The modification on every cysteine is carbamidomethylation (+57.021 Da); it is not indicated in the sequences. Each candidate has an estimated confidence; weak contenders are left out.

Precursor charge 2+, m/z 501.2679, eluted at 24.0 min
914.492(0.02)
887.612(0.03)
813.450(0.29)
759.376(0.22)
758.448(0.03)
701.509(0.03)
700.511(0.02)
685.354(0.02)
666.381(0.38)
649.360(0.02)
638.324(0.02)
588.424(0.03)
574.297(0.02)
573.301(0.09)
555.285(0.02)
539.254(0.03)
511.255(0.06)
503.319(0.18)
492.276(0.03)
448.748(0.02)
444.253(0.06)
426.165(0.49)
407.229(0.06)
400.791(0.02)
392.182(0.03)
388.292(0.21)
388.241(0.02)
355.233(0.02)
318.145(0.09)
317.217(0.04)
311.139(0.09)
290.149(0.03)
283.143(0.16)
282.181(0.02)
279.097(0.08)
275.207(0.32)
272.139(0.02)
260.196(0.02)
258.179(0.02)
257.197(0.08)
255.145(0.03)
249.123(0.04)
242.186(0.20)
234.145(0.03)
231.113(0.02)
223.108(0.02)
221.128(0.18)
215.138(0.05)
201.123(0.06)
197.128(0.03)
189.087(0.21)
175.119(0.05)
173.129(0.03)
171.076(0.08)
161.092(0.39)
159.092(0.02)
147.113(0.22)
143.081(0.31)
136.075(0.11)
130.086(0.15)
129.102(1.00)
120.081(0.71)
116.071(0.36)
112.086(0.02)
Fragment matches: 120.081 -> imm. F, 129.102 -> y1-H2O, 130.086 -> y1-NH3, 136.075 -> imm. Y, 147.113 -> y1, 161.092 -> a2, 171.076 -> b2-H2O, 189.087 -> b2, 221.128 -> internal TF-CO, 231.113 -> internal TF-H2O, 242.186 -> internal IK, 249.123 -> internal TF, 257.197 -> y2-H2O, 258.179 -> y2-NH3, 275.207 -> y2, 279.097 -> internal YD, 283.143 -> internal FY-CO, 311.139 -> internal FY, 318.145 -> b3-H2O, 388.292 -> y3, 392.182 -> internal YDI, 407.229 -> y6++, 426.165 -> internal FYD, 448.748 -> y7-H2O++, 503.319 -> y4, 539.254 -> internal FYDI, 649.360 -> y5-NH3, 666.381 -> y5, 813.450 -> y6, 914.492 -> y7
Putative IDs:
1. STFYDIKK [confident]
Modifications: none; Formula: C47H72N10O14; Mass error: -1.7 ppm; Intensity explained: 76%; Bonds covered: 7 of 7; Stretches of unproven order: none

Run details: Acquired with HCD fragmentation. These are synthetic peptides, not a digest.